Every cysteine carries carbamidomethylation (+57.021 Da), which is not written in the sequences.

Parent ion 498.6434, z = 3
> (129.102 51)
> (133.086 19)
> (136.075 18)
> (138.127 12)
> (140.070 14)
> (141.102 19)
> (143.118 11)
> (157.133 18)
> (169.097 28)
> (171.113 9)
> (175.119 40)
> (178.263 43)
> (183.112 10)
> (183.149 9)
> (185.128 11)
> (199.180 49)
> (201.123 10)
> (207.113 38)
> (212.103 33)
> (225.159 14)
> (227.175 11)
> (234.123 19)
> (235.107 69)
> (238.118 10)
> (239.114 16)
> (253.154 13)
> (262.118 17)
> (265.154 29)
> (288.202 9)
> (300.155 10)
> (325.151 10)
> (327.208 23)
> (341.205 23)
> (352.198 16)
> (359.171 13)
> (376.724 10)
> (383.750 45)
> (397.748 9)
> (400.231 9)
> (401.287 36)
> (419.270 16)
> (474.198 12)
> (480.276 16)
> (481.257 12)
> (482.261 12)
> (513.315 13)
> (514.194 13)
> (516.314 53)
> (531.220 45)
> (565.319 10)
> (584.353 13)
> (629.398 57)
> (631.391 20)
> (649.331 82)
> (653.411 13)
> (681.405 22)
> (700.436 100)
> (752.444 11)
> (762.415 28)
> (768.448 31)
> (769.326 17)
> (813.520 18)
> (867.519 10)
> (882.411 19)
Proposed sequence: DRKLPAIALDLLR
Certainty: secure
Alternatives: -
Elemental formula: C67H120N20O18
Calculated monoisotopic mass: 1492.9089 Da
Matched intensity: 28%
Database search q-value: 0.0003
Protein match: Myb-binding protein 1A (MYBBP1A, Q9BQG0)
Residues: 261-273
Observed mass: 1492.908 Da
Residues the ladder does not order: D1-K3, P5-A6
What each peak is:
> (129.102 51) (n/a)
> (133.086 19) (n/a)
> (136.075 18) (n/a)
> (138.127 12) (n/a)
> (140.070 14) (n/a)
> (141.102 19) (n/a)
> (143.118 11) (n/a)
> (157.133 18) (n/a)
> (169.097 28) (n/a)
> (171.113 9) (n/a)
> (175.119 40) (y1)
> (178.263 43) (n/a)
> (183.112 10) (n/a)
> (183.149 9) (n/a)
> (185.128 11) (n/a)
> (199.180 49) (n/a)
> (201.123 10) (n/a)
> (207.113 38) (n/a)
> (212.103 33) (n/a)
> (225.159 14) (n/a)
> (227.175 11) (n/a)
> (234.123 19) (n/a)
> (235.107 69) (n/a)
> (238.118 10) (n/a)
> (239.114 16) (n/a)
> (253.154 13) (n/a)
> (262.118 17) (n/a)
> (265.154 29) (n/a)
> (288.202 9) (y2)
> (300.155 10) (int ALD)
> (325.151 10) (n/a)
> (327.208 23) (n/a)
> (341.205 23) (b6++)
> (352.198 16) (n/a)
> (359.171 13) (n/a)
> (376.724 10) (n/a)
> (383.750 45) (n/a)
> (397.748 9) (b7++)
> (400.231 9) (b3)
> (401.287 36) (y3)
> (419.270 16) (n/a)
> (474.198 12) (n/a)
> (480.276 16) (n/a)
> (481.257 12) (n/a)
> (482.261 12) (n/a)
> (513.315 13) (b4)
> (514.194 13) (n/a)
> (516.314 53) (y4)
> (531.220 45) (n/a)
> (565.319 10) (n/a)
> (584.353 13) (n/a)
> (629.398 57) (y5)
> (631.391 20) (n/a)
> (649.331 82) (n/a)
> (653.411 13) (a6)
> (681.405 22) (b6)
> (700.436 100) (y6)
> (752.444 11) (n/a)
> (762.415 28) (n/a)
> (768.448 31) (n/a)
> (769.326 17) (n/a)
> (813.520 18) (y7)
> (867.519 10) (n/a)
> (882.411 19) (n/a)

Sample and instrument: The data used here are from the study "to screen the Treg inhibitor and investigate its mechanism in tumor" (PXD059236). In terms of species, the sample is from Homo sapiens. Proteolytic enzyme: trypsin. Acquired on Orbitrap Fusion Lumos with HCD.